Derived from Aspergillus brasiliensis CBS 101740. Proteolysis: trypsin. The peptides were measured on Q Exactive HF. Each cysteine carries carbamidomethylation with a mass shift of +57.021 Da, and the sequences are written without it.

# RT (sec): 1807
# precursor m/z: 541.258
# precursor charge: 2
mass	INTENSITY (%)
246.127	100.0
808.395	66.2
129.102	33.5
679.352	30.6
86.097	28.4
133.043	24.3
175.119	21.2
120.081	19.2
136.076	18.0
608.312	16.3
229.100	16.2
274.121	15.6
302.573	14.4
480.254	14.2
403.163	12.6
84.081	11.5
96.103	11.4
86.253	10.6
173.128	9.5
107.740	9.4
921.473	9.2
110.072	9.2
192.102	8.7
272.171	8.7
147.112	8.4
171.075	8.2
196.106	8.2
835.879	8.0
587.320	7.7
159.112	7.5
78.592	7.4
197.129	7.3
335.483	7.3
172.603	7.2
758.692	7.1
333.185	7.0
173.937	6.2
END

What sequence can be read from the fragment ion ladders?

Precursor: m/z 541.258; charge: 2+; neutral mass: 1080.501 Da.

y-ion ladder, read starting at the C-terminus, from H2O plus a proton (19.018):
y1 175.119: +156.101 = R
y3 333.185: +158.066 = perhaps A + S, or G + T (order unknown)
y4 480.254: +147.069 = F
y5 608.312: +128.058 = Q
y6 679.352: +71.040 = A
y7 808.395: +129.043 = E
y8 921.473: +113.078 = L/I
Gap between the last y ion and the whole peptide (MH+): 160.04 = C(+57.02)

b ladder, read from the N-terminal end, beginning with a proton (1.007):
b2 274.121: +273.114 = perhaps C(+57.02) + L/I, or S + W (order unknown)
b3 403.163: +129.042 = E

Sequence with mass gaps: CLEAQF[158.066 Da]R. Any L could be I.

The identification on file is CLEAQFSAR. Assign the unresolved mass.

158.066 = SA (calculated 158.069)
Peptide mass: 1080.502 Da (calculated).

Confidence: confident
Peak annotations:
ion	m/z
y1 +R	175.119
y3 +SA	333.185
y4 +F	480.254
y5 +Q	608.312
y6 +A	679.352
y7 +E	808.395
y8 +L	921.473
b2 +CL	274.121
b3 +E	403.163
a1	133.043
a2	246.127
immonium L/I	86.097
immonium F	120.081